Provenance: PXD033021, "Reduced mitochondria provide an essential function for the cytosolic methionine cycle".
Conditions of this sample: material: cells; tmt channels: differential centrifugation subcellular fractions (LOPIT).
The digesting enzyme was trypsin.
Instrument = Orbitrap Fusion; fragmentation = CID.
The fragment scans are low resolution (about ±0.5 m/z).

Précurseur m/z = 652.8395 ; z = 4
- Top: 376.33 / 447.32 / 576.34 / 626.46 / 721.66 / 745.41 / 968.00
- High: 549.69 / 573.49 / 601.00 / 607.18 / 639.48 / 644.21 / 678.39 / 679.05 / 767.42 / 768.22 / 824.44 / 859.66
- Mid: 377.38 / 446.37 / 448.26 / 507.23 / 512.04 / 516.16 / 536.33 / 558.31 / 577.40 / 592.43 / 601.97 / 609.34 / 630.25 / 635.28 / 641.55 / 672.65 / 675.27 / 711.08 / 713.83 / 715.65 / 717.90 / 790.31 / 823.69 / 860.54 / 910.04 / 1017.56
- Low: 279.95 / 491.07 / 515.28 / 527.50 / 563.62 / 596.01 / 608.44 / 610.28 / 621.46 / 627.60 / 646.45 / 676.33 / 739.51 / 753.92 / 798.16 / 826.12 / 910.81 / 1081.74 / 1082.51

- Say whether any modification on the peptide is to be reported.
  Yes; a TMT 6/10/11-plex tag on the N-terminus, carbamidomethylation on C3 and a TMT 6/10/11-plex tag on K19.

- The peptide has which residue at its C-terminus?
  That is lysine (K).

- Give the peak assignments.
  - 376.33: y_1+
- 447.32: y_2+
- 576.34: y_3+
- 675.27: y_4+
- 790.31: y_5+
- 446.37: y_6++
- 536.33: b_7++
- 711.08: b_10++
- 767.42: b_11++
- 823.69: b_12++
- 859.66: b_13++
- 910.04: b_14++
- 1081.74: b_17++
- 558.31: y_3-H2O+
- 644.21: b_9-H2O++ or y_10-NH3++
- 377.38: y_1+ isotope
- 448.26: y_2+ isotope
- 577.40: y_3+ isotope
- 676.33: y_4+ isotope

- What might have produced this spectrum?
  (tmt)-HNC(cam)LTTDFSDILATDVEAK(tmt) (0.99)

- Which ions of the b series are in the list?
  b7, b10, b11, b12, b13, b14 and b17.

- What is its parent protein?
  Nucleolar protein 58 (PAPYR_4660, A0ABQ8URK7), residues 209 to 227.